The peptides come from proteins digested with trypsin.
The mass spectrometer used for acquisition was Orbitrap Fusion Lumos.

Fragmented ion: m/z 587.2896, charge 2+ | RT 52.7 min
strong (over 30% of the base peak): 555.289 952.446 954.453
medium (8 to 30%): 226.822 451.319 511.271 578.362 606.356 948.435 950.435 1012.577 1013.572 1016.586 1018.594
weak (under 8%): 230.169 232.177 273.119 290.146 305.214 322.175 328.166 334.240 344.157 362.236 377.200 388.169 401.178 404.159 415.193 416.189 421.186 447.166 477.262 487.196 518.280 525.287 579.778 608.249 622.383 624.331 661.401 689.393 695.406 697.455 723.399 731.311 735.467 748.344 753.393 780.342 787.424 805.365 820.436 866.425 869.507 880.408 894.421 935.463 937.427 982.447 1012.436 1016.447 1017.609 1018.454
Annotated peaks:
* 290.146 = y2
* 421.186 = y3
* 362.236 = b1
* 606.356 = b3
* 753.393 = b4
* 273.119 = y2-NH3
* 404.159 = y3-NH3
* 748.344 = y6-CH4SO
* 689.393 = b4-CH4SO
* 820.436 = b5-CH4SO
* 866.425 = b5-H2O
* 935.463 = b6-CH4SO
* 334.240 = a1
* 578.362 = a3
* 555.289 = p-CH4SO++
* 305.214 = tag ion
Assignment: (+304.21)-GPFM(+15.99)MDR (confidence 90%)
Error: +0.3 ppm
Intensity explained: 34%
Bonds covered: 4 of 6
Residues whose order the peaks leave open: P2-F3, D6-R7